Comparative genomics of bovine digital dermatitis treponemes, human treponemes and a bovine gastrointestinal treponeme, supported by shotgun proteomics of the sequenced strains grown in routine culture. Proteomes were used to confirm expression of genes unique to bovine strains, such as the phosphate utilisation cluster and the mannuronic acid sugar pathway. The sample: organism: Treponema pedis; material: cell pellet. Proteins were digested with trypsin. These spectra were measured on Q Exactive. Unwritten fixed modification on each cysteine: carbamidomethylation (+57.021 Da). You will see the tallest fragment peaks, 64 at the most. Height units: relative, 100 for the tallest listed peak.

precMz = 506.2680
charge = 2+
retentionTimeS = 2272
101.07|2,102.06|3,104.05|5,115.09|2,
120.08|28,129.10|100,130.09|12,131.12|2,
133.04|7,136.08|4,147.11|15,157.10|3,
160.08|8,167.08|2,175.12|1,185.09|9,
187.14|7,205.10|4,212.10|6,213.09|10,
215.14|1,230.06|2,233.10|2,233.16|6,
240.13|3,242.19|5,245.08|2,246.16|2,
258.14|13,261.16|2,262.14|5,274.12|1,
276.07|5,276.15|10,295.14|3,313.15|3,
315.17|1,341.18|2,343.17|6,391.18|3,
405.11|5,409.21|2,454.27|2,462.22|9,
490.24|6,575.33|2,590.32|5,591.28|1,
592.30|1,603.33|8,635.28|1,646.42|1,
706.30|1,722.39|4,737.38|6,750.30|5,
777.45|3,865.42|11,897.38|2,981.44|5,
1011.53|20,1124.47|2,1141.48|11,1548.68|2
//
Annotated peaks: 147.11 [y1 +K] | 262.14 [y2 +D] | 409.21 [y3 +F] | 343.17 [b3 +RAD] | 490.24 [b4 +F] | 603.33 [b5 +L] | 865.42 [b7 +FD] | 129.10 [y1-H2O] | 130.09 [y1-NH3] | 575.33 [a5] | 1011.53 [precursor] | 120.08 [imm F]
Putative peptide: RADFLFDK
Match confidence: near certain
Chemical formula: C47H70N12O13
Monoisotopic mass: 1010.5185 Da
Precursor mass error: +2.9 ppm
Matched intensity: 50%
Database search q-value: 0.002
Protein match: Nickel ABC transporter periplasmicnickel-binding protein (TPE_2552, S6A963)
Order not fixed by the main ion series: R1-D3